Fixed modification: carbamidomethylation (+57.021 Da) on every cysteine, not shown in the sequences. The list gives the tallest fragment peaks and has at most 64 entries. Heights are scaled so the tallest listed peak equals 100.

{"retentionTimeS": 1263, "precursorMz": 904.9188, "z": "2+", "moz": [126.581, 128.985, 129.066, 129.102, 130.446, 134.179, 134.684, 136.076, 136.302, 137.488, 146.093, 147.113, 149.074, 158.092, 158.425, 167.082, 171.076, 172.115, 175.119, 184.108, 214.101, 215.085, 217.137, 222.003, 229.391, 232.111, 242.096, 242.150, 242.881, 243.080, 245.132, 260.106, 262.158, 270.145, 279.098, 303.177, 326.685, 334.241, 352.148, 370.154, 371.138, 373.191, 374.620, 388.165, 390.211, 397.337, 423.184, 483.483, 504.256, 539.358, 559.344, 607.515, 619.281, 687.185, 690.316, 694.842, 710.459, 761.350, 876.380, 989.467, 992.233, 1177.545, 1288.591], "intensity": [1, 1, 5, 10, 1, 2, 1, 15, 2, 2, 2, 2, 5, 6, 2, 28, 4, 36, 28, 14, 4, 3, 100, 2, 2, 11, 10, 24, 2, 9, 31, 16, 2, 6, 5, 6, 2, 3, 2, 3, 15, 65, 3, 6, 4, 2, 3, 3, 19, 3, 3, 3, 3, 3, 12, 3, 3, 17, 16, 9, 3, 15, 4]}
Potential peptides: {"MIQMQSTLDAADNSGAR": "99%"}
Modifications: none; Formula: C71H121N23O28S2; Monoisotopic mass: 1807.8193 Da; Backbone bonds with an ion: 12 of 16; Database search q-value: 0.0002; Protein match: Large ribosomal subunit protein uL14 (rplN, A0A191W6J1); Position in protein: 1-17; Protein's organism: Vibrio anguillarum; Measured neutral mass: 1807.823 Da; Residues whose order the peaks leave open: M1-I2, M4-Q5, S6-T7, G15-A16
Ions assigned:
* 175.119 = y1+
* 303.177 = y3+
* 390.211 = y4+
* 504.256 = y5+
* 619.281 = y6+
* 690.316 = y7+
* 761.350 = y8+
* 876.380 = y9+
* 989.467 = y10+
* 1177.545 = y12+
* 245.132 = b2+
* 373.191 = b3+
* 158.092 = y1-NH3+
* 217.137 = a2+
* 129.066 = int(GA)
* 232.111 = int(QM-CO)
* 242.150 = int(IQ)
* 260.106 = int(QM)
* 388.165 = int(QMQ)

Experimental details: The sample originates from Vibrio anguillarum. Digestion: trypsin. How were the spectra acquired? On Q Exactive, using HCD.